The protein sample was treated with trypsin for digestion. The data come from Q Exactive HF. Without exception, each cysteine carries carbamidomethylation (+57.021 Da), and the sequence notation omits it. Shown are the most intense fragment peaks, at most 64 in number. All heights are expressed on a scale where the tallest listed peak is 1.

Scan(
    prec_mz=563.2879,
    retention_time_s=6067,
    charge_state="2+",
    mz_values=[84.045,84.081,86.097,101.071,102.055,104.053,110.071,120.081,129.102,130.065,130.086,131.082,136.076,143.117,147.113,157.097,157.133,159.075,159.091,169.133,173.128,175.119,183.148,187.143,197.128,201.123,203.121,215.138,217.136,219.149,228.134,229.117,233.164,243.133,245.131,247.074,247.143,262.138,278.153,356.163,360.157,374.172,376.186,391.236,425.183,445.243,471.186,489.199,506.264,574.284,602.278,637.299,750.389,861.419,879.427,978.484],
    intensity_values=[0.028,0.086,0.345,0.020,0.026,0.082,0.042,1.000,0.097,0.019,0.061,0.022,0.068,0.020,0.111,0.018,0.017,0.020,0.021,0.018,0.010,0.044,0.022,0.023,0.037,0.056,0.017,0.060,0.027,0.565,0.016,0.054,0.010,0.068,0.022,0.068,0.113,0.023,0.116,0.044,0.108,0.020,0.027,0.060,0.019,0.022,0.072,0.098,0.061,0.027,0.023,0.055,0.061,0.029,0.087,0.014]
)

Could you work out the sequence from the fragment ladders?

Precursor neutral mass is 1124.561 Da (m/z 563.2879, charge state 2+).

y series | from C-terminus | start H2O + H+ (19.018):
y1 147.113: +128.095 = K
y2 278.153: +131.040 = M
y3 391.236: +113.083 = L/I
y4 506.264: +115.028 = D
y5 637.299: +131.035 = M
y6 750.389: +113.090 = L/I
y7 879.427: +129.038 = E
From the end of the y ladder to the whole peptide (MH+): 246.14 = a gap consistent with F + V

Series: b; read from: N-terminus; start: a proton (1.007):
b2 247.143: +246.136 = a gap consistent with F + V
b3 376.186: +129.043 = E

The steps fix <246.136>ELMDLMK, where a mass stands for residues that they leave open. Leu and Ile weigh the same, so both are written L.

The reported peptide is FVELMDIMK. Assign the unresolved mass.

- FV: calculated 246.137, observed 246.136
Its calculated mass is 1124.561 Da, and the precursor gives 1124.561.

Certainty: 99%
Annotated peaks:
84.045	E-18 immonium
84.081	K-17 immonium
86.097	L/I immonium
102.055	E immonium
104.053	M immonium
120.081	F immonium
129.102	y1-18
130.086	y1-17
147.113	y1
201.123	int VE-28
215.138	int EL-28
217.136	int LM-28
219.149	a2
229.117	int VE
243.133	int EL
245.131	int LM
247.074	int MD
247.143	b2
278.153	y2
356.163	int ELM-18
360.157	int LMD
374.172	int ELM
376.186	b3
391.236	y3
489.199	int ELMD
506.264	y4
637.299	y5
750.389	y6
861.419	y7-18
879.427	y7